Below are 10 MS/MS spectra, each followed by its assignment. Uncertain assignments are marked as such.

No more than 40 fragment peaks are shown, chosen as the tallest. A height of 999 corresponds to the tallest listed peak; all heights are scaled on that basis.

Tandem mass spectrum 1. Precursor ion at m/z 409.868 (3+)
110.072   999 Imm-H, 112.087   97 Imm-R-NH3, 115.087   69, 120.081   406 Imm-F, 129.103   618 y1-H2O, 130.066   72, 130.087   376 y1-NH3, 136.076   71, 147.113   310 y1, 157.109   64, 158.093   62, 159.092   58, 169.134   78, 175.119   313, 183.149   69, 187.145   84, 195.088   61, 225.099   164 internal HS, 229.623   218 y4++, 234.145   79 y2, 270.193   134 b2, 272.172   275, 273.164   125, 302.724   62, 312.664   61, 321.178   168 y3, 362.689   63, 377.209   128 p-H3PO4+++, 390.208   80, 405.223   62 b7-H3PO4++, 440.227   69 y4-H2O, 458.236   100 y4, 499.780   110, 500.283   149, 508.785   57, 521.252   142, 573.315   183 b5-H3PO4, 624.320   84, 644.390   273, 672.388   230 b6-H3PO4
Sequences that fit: {"RIFS[Phospho]SVHSSK": 0.50, "RIFSS[Phospho]VHSSK": 0.45}
Same sequence; the site is what is uncertain.

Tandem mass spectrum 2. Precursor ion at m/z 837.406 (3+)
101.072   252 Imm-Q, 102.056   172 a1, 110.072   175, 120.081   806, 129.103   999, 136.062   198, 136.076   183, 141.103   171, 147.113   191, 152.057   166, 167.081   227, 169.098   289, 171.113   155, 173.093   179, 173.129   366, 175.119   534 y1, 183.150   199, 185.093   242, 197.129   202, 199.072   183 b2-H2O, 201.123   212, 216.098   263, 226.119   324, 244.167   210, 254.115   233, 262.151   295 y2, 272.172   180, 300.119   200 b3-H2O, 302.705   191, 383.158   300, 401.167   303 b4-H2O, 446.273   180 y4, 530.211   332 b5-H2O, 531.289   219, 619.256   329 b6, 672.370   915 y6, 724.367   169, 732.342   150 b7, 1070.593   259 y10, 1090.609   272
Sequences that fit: {"[Acetyl]-SSTTEALLVSQNS[Phospho]PSTLPEAISR": 0.75, "[Acetyl]-SSTTEALLVS[Phospho]QNSPSTLPEAISR": 0.10, "other": 0.15}
Same sequence; the site is what is uncertain.

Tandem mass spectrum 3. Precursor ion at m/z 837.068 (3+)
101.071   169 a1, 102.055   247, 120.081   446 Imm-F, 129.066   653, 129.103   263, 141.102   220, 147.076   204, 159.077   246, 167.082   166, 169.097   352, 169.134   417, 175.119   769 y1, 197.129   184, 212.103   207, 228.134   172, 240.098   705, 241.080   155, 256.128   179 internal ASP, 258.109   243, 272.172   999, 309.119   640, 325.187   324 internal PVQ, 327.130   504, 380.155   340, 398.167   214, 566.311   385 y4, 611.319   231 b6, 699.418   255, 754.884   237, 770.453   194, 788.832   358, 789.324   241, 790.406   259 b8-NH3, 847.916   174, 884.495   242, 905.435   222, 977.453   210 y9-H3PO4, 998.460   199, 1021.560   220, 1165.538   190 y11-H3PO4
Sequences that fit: {"QASPVQPVASPALSTGS[Phospho]GNNPFFR": 0.50, "QASPVQPVASPALS[Phospho]TGSGNNPFFR": 0.05, "other": 0.45}
Same sequence; the site is what is uncertain.

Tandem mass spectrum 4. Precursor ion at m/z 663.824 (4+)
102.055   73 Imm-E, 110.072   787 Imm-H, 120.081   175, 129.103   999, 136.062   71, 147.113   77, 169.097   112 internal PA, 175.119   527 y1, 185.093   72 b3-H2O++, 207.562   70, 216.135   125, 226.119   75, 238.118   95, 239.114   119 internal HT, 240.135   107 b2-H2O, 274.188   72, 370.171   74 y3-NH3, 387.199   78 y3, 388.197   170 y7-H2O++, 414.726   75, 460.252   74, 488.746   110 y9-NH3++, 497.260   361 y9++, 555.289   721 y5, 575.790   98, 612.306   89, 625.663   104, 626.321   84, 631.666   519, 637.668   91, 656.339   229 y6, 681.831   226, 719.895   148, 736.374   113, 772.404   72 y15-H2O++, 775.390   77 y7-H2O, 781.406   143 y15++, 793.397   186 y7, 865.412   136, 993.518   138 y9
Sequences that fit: {"KEENVRPGT[Phospho]PPATTTTVHTPAPDR": 0.75, "KEENVRPGTPPAT[Phospho]TTTVHTPAPDR": 0.05, "other": 0.20}
Same sequence; the site is what is uncertain.

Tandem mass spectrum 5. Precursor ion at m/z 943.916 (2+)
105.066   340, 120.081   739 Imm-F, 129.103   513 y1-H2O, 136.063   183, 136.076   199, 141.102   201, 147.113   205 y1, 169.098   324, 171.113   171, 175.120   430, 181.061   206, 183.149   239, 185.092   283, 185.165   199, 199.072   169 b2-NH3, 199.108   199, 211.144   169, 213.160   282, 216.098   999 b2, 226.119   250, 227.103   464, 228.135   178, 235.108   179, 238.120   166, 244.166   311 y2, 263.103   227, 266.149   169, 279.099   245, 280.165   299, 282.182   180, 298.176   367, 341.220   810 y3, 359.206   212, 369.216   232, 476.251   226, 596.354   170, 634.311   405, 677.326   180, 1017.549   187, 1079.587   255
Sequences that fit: {"SQFDFEPQGLEST[Phospho]PPK": 0.50, "SQFDFEPQGLES[Phospho]TPPK": 0.40}
Same sequence; the site is what is uncertain.

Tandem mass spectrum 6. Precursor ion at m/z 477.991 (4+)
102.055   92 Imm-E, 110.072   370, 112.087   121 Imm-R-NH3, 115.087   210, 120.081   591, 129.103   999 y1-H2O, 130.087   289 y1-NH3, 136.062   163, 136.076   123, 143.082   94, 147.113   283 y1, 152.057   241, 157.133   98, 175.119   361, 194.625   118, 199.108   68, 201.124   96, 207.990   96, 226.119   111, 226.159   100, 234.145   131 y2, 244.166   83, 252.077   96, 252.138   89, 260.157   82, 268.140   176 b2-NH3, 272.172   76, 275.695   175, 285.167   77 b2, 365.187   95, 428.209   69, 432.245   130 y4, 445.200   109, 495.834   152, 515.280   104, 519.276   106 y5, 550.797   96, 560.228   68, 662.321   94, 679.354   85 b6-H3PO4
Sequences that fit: {"QRPS[Phospho]LDKLEKDSPTSK": 0.60, "QRPSLDKLEKDS[Phospho]PTSK": 0.30}
Same sequence; the site is what is uncertain.

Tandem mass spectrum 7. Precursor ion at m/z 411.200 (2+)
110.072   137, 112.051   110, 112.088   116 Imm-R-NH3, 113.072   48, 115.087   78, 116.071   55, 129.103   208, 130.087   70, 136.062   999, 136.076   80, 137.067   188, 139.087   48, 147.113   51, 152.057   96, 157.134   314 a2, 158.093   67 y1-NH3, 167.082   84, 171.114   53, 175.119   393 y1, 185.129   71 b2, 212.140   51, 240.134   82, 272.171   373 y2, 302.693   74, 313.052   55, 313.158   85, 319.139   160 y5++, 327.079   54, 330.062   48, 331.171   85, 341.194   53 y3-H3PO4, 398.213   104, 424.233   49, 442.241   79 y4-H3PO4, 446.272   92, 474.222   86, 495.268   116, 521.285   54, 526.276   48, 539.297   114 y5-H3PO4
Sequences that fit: {"LAPTS[Phospho]PR": 0.95}

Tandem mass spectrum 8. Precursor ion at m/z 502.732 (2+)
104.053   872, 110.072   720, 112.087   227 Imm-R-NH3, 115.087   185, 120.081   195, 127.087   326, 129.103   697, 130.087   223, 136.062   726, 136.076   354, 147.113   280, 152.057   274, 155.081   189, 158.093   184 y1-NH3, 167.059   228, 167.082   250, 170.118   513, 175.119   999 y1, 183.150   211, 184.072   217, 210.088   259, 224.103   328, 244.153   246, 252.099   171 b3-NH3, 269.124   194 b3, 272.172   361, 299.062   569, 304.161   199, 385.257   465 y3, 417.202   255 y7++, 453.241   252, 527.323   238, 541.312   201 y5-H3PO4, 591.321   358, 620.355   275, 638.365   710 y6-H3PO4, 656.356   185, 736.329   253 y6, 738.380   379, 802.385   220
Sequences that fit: {"NGPPSS[Phospho]PLR": 0.80, "NGPPS[Phospho]SPLR": 0.15}
Same sequence; the site is what is uncertain.

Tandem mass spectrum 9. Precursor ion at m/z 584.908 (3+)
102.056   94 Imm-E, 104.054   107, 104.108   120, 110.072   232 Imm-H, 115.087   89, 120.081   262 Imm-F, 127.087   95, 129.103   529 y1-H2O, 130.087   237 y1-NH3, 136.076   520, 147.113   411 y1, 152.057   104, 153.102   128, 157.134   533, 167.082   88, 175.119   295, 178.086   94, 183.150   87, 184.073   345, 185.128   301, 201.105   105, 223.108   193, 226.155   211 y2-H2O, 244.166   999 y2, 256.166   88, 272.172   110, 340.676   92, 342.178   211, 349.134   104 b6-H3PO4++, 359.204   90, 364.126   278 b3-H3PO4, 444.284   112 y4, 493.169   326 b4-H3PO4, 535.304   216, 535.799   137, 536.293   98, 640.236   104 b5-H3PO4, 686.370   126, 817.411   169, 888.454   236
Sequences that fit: {"[Acetyl]-S[Phospho]DHEFGGNDDLSLPK": 0.99}

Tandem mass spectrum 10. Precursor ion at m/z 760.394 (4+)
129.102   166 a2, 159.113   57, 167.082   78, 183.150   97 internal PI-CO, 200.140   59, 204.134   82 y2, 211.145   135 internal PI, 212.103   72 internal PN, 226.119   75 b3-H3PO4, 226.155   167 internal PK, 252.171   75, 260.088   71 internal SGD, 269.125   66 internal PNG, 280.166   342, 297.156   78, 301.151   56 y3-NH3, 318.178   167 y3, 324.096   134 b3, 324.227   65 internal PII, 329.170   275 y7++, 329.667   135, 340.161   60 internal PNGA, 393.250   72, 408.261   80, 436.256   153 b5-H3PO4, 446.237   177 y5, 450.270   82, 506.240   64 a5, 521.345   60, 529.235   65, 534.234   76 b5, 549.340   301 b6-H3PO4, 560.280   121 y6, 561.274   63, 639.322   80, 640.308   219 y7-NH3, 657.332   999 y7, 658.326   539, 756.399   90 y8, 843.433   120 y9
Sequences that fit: {"VGS[Phospho]PIIPKPVADKEVSGDVNLSVPNGANGK": 0.90}

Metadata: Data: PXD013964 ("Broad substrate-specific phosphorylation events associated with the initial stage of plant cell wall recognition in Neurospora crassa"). Taxon: Neurospora crassa. Peptides were generated by digestion with trypsin. The instrument in this experiment was Q Exactive.